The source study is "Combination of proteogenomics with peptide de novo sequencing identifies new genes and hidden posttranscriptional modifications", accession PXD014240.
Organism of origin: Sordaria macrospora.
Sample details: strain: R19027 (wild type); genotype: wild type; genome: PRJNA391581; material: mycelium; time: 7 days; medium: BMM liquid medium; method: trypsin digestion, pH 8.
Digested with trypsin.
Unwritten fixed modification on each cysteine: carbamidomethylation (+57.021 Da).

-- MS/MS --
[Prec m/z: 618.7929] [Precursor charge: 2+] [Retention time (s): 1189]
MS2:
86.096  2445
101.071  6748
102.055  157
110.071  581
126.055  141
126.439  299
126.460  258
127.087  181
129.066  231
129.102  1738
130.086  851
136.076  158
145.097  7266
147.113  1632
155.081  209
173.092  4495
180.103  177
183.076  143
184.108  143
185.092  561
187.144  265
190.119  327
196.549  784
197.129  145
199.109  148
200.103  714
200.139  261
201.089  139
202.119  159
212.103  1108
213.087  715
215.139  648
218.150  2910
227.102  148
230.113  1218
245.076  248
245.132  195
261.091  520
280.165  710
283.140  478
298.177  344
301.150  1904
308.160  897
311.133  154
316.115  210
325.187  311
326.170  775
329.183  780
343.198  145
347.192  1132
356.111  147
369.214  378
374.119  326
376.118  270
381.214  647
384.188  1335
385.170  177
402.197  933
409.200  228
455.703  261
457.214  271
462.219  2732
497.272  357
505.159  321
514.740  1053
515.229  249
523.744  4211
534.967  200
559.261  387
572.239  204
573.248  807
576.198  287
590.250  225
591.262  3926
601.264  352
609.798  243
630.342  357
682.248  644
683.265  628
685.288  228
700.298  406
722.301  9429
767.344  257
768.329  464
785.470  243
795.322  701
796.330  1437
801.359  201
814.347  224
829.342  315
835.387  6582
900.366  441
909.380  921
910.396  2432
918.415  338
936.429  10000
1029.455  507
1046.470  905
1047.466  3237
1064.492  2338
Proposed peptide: TAQTLMEDEAK [99%]
Molecular formula: C50H85N13O21S
Monoisotopic mass: 1235.5704 Da
Mass error: +0.7 ppm
Matched intensity: 79%
Cleavages seen: 9 of 10
Precursor neutral mass: 1235.571 Da
Annotation: Imm-L/I at 86.096, Imm-Q at 101.071, Imm-E at 102.055, y1-18 at 129.102, y1-17 at 130.086, a2 at 145.097, y1 at 147.113, b2-18 at 155.081, b2 at 173.092, EA-18 internal at 183.076, TL-28 internal at 187.144, TL-18 internal at 197.129, AQ internal at 200.103, y2-18 at 200.139, EA internal at 201.089, QT-28 internal at 202.119, QT-18 internal at 212.103, TL internal at 215.139, y2 at 218.150, QT internal at 230.113, ED internal at 245.076, LM internal at 245.132, ME internal at 261.091, b3-18 at 283.140, b3 at 301.150, DEA internal at 316.115, QTL-18 internal at 325.187, y3-18 at 329.183, QTL internal at 343.198, y3 at 347.192, EDE-18 internal at 356.111, EDE internal at 374.119, MED internal at 376.118, b4-18 at 384.188, b4-17 at 385.170, b4 at 402.197, y4 at 462.219, b5-18 at 497.272, MEDE internal at 505.159, y9-18^2+ at 523.744, y10-18^2+ at 559.261, y5-18 at 573.248, y5 at 591.262, y6 at 722.301, y7 at 835.387, y8-18 at 918.415, y8 at 936.429, y9-17 at 1047.466, y9 at 1064.492